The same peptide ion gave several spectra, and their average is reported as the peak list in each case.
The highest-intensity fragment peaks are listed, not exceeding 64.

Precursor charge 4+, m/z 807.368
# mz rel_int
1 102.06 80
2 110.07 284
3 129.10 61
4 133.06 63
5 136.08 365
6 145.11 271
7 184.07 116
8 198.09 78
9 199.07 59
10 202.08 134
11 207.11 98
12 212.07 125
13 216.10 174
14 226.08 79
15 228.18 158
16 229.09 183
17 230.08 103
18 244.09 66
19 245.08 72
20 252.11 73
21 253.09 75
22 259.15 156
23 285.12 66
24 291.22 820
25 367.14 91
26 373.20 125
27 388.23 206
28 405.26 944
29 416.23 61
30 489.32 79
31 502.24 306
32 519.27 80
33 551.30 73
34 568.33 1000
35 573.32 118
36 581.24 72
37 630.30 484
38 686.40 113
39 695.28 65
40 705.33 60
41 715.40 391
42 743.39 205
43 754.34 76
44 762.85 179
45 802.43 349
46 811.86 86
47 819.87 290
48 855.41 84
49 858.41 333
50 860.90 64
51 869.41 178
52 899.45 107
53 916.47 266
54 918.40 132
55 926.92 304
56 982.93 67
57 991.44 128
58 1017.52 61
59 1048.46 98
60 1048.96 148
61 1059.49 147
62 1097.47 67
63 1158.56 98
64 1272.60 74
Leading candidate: [+144.1021]-NNEQLDSNVNHDNVDENNTNSFYNK[+144.1021]
Assignment confidence: very strong
Monoisotopic mass: 3225.4439 Da
Ion assignments: 102.06 (immonium E) | 110.07 (immonium H) | 136.08 (immonium Y) | 145.11 (cleaved tag) | 184.07 (internal-SN-H2O) | 198.09 (internal-NT-H2O) | 202.08 (internal-SN) | 216.10 (internal-NT) | 226.08 (internal-NE-H2O) | 229.09 (internal-NN) | 230.08 (internal-DN) | 244.09 (internal-NE) | 245.08 (internal-DE) | 252.11 (internal-NH) | 253.09 (internal-HD) | 259.15 (b1) | 291.22 (y1) | 367.14 (internal-NHD) | 373.20 (b2) | 388.23 (y2-NH3) | 405.26 (y2) | 502.24 (b3) | 551.30 (y3-NH3) | 568.33 (y3) | 630.30 (b4) | 705.33 (b11++) | 715.40 (y4) | 743.39 (b5) | 754.34 (b12-NH3++) | 762.85 (b12++) | 802.43 (y5) | 819.87 (b13++) | 858.41 (b6) | 860.90 (b14-NH3++) | 869.41 (b14++) | 899.45 (y6-NH3) | 916.47 (y6) | 918.40 (b15-NH3++) | 926.92 (b15++) | 982.93 (b16-NH3++) | 991.44 (b16++) | 1017.52 (y7) | 1048.46 (b17++) | 1048.96 (b17++ iso1) | 1059.49 (b8) | 1158.56 (b9) | 1272.60 (b10)

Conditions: Source species: Plasmodium falciparum. Ion dissociation was performed by HCD.